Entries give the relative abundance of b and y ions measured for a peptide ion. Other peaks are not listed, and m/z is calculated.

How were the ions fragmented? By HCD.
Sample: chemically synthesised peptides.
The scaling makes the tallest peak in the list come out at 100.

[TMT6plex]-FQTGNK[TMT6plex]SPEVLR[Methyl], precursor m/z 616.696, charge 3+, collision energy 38
189.135=100% <y1>
302.219=8% <y2>
377.239=29% <b1>
401.287=19% <y3>
505.297=17% <b2>
530.330=2% <y4>
567.837=22% <b6 2+>
593.361=6% <y8 2+>
606.345=6% <b3>
611.353=57% <b7 2+>
621.872=11% <y9 2+>
627.382=21% <y5>
663.366=5% <b4>
672.396=16% <y10 2+>
714.414=11% <y6>
724.401=61% <b9 2+>
736.425=21% <y11 2+>
773.935=30% <b10 2+>
777.409=5% <b5>
830.477=15% <b11 2+>
1242.737=2% <y9>

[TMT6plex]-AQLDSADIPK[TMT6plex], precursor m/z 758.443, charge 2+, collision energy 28
301.207=16% <b1>
376.276=11% <y1>
429.266=20% <b2>
473.328=100% <y2>
542.350=15% <b3>
586.413=78% <y3>
657.377=47% <b4>
701.440=7% <y4>
744.409=8% <b5>
772.477=5% <y5>
815.446=9% <b6>
859.509=33% <y6>
930.473=86% <b7>
974.536=11% <y7>
1043.557=39% <b8>
1087.620=8% <y8>
1215.678=4% <y9>

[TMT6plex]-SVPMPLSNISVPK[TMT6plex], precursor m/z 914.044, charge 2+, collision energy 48
317.202=100% <b1>
376.276=16% <y1>
416.271=49% <b2>
473.328=63% <y2>
513.323=5% <b3>
572.397=3% <y3>
644.364=16% <b4>
659.429=3% <y4>
854.501=1% <b6>
1055.576=2% <b8>

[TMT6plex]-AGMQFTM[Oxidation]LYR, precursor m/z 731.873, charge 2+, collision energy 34
175.119=100% <y1>
301.207=56% <b1>
338.182=15% <y2>
358.229=25% <b2>
451.266=16% <y3>
489.269=37% <b3>
617.328=63% <b4>
764.396=39% <b5>
846.418=5% <y6>
865.444=29% <b6>
974.476=3% <y7>
1012.479=13% <b7>
1125.563=8% <b8>
1162.538=5% <y9>

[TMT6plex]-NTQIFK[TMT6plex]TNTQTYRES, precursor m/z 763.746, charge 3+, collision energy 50
106.050=6% <y1>
344.213=79% <b1>
391.194=10% <y3>
445.261=54% <b2>
554.257=11% <y4>
573.319=100% <b3>
595.869=10% <b6 2+>
646.392=4% <b7 2+>
655.305=6% <y5>
686.403=33% <b4>
703.414=9% <b8 2+>
783.363=3% <y6>
833.472=15% <b5>
884.411=6% <y7>
998.454=5% <y8>
1099.501=4% <y9>

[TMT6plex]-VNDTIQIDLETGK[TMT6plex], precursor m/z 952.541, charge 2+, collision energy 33
329.239=36% <b1>
376.276=32% <y1>
433.297=33% <y2>
443.282=15% <b2>
534.345=50% <y3>
558.308=100% <b3>
659.356=44% <b4>
663.387=25% <y4>
772.440=37% <b5>
776.472=64% <y5>
891.498=41% <y6>
900.499=52% <b6>
1004.583=26% <y7>
1013.583=24% <b7>
1128.610=47% <b8>
1132.641=33% <y8>
1241.694=12% <b9>
1245.725=12% <y9>
1346.773=35% <y10>
1370.736=13% <b10>
1461.800=6% <y11>
1471.784=5% <b11>
1528.806=2% <b12>
1575.843=17% <y12>

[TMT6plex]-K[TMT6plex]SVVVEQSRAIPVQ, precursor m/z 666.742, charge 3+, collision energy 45
147.076=76% <y1>
246.145=26% <y2>
294.218=25% <b1 2+>
337.734=92% <b2 2+>
343.198=32% <y3>
387.268=100% <b3 2+>
436.802=84% <b4 2+>
456.282=3% <y4>
486.336=54% <b5 2+>
550.858=59% <b6 2+>
587.428=19% <b1>
614.887=38% <b7 2+>
658.403=25% <b8 2+>
674.460=13% <b2>
683.420=3% <y6>
736.453=46% <b9 2+>
770.452=12% <y7>
771.972=13% <b10 2+>
773.529=17% <b3>
828.514=5% <b11 2+>
872.597=18% <b4>
898.510=16% <y8>
971.665=12% <b5>
1027.553=13% <y9>
1100.708=10% <b6>
1126.621=18% <y10>
1225.690=13% <y11>
1228.767=3% <b7>
1315.799=5% <b8>
1324.758=3% <y12>
1411.790=9% <y13>
1471.900=4% <b9>

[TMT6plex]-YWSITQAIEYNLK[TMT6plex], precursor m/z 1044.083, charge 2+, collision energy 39
376.276=80% <y1>
393.234=100% <b1>
489.360=35% <y2>
579.313=49% <b2>
603.403=34% <y3>
666.345=78% <b3>
766.466=40% <y4>
779.429=41% <b4>
880.477=28% <b5>
895.509=37% <y5>
1008.535=43% <b6>
1079.572=55% <b7>
1192.656=17% <b8>
1207.688=9% <y8>
1308.736=22% <y9>
1321.699=14% <b9>
1421.820=8% <y10>
1484.762=4% <b10>
1508.852=7% <y11>

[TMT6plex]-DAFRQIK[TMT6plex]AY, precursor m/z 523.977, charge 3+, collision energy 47
182.081=20% <y1>
253.118=5% <y2>
345.197=73% <b1>
360.206=24% <b4 2+>
416.234=100% <b2>
424.235=8% <b5 2+>
426.263=2% <y5 2+>
480.777=4% <b6 2+>
563.303=45% <b3>
577.848=2% <y7 2+>
610.376=33% <y3>
613.366=12% <y8 2+>
719.404=17% <b4>
723.460=10% <y4>
847.462=2% <b5>
851.519=7% <y5>
960.546=7% <b6>

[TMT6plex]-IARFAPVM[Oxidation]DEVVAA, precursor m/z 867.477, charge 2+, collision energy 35
161.092=12% <y2>
260.160=3% <y3>
414.291=9% <b2>
492.813=7% <b7 2+>
566.331=3% <b8 2+>
623.844=36% <b9 2+>
688.366=100% <b10 2+>
737.900=65% <b11 2+>
787.434=32% <b12 2+>
788.498=4% <b5>
822.953=12% <b13 2+>
984.619=3% <b7>
1246.682=3% <b9>
1375.724=6% <b10>
1474.793=1% <b11>

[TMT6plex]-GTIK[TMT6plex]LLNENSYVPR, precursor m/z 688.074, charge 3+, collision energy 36
175.119=100% <y1>
272.172=88% <y2>
287.192=15% <b1>
371.240=14% <y3>
388.239=29% <b2>
429.794=57% <b4 2+>
486.336=72% <b5 2+>
501.323=22% <b3>
534.303=10% <y4>
542.878=60% <b6 2+>
599.900=47% <b7 2+>
621.336=23% <y5>
664.421=46% <b8 2+>
721.443=49% <b9 2+>
735.378=31% <y6>
764.959=63% <b10 2+>
781.449=17% <y11 2+>
837.991=20% <y12 2+>
846.490=44% <b11 2+>
864.421=12% <y7>
896.024=19% <b12 2+>
978.464=30% <y8>
1091.548=19% <y9>
1204.632=11% <y10>

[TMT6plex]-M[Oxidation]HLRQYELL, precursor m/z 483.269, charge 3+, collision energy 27
132.102=20% <y1>
245.186=8% <y2>
257.636=1% <b2 2+>
392.228=1% <b4 2+>
456.258=2% <b5 2+>
537.789=6% <b6 2+>
602.311=100% <b7 2+>
627.349=9% <b3>
658.853=44% <b8 2+>

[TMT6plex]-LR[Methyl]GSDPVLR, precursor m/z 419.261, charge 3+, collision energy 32
175.119=16% <y1>
242.666=4% <y4 2+>
257.189=2% <b2 2+>
288.203=3% <y2>
329.216=1% <b4 2+>
343.254=2% <b1>
386.729=100% <b5 2+>
435.256=11% <b6 2+>
484.324=57% <y4>
484.790=12% <b7 2+>
541.332=3% <b8 2+>
599.351=1% <y5>
743.405=1% <y7>
772.451=1% <b5>
968.573=1% <b7>